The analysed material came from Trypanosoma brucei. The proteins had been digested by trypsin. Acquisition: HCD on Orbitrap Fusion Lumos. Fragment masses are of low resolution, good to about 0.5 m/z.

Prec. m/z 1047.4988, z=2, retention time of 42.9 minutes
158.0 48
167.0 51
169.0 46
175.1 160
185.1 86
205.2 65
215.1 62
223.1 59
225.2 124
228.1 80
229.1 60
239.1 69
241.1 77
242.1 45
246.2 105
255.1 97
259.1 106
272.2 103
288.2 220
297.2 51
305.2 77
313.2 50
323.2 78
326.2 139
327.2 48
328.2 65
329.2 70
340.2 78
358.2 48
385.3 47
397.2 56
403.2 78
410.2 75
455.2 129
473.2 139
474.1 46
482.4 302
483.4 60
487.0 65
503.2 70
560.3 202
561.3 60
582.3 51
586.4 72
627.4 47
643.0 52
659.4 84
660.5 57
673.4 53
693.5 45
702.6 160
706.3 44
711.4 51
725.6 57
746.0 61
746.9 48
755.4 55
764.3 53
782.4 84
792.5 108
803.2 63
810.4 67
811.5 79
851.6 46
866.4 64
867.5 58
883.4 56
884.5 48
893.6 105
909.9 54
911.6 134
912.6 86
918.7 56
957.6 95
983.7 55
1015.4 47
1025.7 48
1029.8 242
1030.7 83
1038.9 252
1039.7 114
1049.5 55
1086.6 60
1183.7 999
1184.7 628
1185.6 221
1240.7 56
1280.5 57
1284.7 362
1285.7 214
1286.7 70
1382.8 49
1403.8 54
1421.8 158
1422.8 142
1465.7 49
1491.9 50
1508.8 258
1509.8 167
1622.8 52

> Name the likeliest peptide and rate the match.
EEVDISHTPETMNEPLPR [high, 99%]

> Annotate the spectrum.
175.1 y1
241.1 b2-H2O
255.1 y2-NH3
259.1 b2
272.2 y2
340.2 b3-H2O
358.2 b3
385.3 y3
455.2 b4-H2O
473.2 b4
474.1 b4 M+1
482.4 y4
483.4 y4 M+1
586.4 b5
643.0 y11 2+
673.4 b6
702.6 y12-H2O 2+
711.4 y12 2+
725.6 y6
782.4 a7
792.5 b7-H2O
810.4 b7
811.5 y14 2+
883.4 a8
893.6 b8-H2O
911.6 b8
912.6 b8 M+1
918.7 y16 2+
957.6 y8
1038.9 parent-H2O 2+
1086.6 y9
1183.7 y10
1184.7 y10 M+1
1284.7 y11
1285.7 y11 M+1
1403.8 y12-H2O
1421.8 y12
1422.8 y12 M+1
1465.7 b13-H2O
1491.9 y13-NH3
1508.8 y13
1509.8 y13 M+1

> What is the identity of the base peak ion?
The signal at m/z 1183.7 is annotated y10: the last 10 residues (PETMNEPLPR), charge 1+.

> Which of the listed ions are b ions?
b2, b3, b4, b5, b6, b7 and b8.

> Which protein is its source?
Retrotransposon hotspot (RHS) protein 1 (Tb927.5.295b, B2ZWB7), residues 238 to 255.